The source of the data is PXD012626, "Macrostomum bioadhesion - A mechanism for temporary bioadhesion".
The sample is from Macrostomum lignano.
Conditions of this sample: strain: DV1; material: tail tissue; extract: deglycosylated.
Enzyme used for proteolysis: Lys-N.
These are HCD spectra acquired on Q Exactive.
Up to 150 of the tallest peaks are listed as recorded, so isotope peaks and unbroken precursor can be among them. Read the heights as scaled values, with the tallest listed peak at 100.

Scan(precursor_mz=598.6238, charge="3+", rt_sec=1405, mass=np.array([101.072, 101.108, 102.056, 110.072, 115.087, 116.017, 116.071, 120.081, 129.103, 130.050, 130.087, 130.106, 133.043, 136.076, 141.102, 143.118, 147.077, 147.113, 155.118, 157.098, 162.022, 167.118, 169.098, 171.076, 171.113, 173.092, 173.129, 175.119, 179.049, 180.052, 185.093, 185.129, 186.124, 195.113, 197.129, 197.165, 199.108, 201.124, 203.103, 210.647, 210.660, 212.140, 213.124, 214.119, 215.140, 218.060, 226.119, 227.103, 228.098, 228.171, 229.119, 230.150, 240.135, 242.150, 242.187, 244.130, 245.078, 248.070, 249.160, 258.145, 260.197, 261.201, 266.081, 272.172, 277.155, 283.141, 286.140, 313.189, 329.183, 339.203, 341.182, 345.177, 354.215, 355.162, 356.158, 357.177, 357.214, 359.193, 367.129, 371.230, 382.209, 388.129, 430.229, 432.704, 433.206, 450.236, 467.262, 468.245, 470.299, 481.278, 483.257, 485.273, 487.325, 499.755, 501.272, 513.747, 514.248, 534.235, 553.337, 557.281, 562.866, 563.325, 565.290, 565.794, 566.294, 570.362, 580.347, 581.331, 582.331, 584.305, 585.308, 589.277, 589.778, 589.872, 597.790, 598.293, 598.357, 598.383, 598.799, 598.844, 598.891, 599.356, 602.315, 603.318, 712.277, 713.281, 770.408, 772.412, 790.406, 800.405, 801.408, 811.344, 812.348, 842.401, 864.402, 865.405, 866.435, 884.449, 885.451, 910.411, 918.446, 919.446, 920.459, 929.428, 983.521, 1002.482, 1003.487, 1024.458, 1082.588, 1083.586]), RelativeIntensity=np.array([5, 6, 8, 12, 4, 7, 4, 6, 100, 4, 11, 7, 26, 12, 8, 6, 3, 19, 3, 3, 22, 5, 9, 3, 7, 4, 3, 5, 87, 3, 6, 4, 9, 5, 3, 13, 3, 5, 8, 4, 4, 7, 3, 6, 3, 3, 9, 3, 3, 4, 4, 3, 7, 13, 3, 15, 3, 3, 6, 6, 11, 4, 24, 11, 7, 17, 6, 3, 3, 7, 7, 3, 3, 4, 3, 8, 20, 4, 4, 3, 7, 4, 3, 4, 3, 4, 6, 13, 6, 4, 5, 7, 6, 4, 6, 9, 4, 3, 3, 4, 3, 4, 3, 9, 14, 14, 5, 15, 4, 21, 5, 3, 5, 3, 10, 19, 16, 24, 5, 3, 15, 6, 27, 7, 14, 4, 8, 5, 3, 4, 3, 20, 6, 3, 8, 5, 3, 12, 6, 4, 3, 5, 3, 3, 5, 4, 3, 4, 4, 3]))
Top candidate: KETAATPANVVKGC[+57.0215]TSC[+57.0215]
Certainty: 0.99
Not ruled out: none close
Modified residues: carbamidomethylation on C14 and carbamidomethylation on C17
Chemical formula: C72H124N22O27S2
Theoretical neutral mass: 1792.8448 Da
Error: +2.7 ppm
Intensity explained: 34%
Measured neutral mass: 1792.850 Da
Residues whose order the peaks leave open: K1-E2, P7-A8, K12-C14
Fragment annotation: 101.11 is a1, 102.06 is immonium E, 133.04 is immonium C(cam), 179.05 is y1, 180.05 is y1 iso1, 226.12 is int. TAA-H2O, 230.15 is a2, 240.14 is b2-H2O, 244.13 is int. TAA, 248.07 is y2-H2O, 258.15 is b2, 266.08 is y2, 283.14 is int. PAN, 313.19 is int. NVV, 341.18 is b3-H2O, 345.18 is int. TAAT, 359.19 is b3, 367.13 is y3, 382.21 is int. PANV, 430.23 is b4, 481.28 is int. PANVV, 483.26 is b5-H2O, 501.27 is b5, 584.31 is b6-H2O, 585.31 is b6-H2O iso1, 602.32 is b6, 603.32 is b6 iso1, 712.28 is y6, 713.28 is y6 iso1, 770.41 is b8, 811.34 is y7, 812.35 is y7 iso1, 866.44 is b9-H2O, 884.45 is b9, 885.45 is b9 iso1, 910.41 is y8, 983.52 is b10, 1024.46 is y9, 1082.59 is b11, 1083.59 is b11 iso1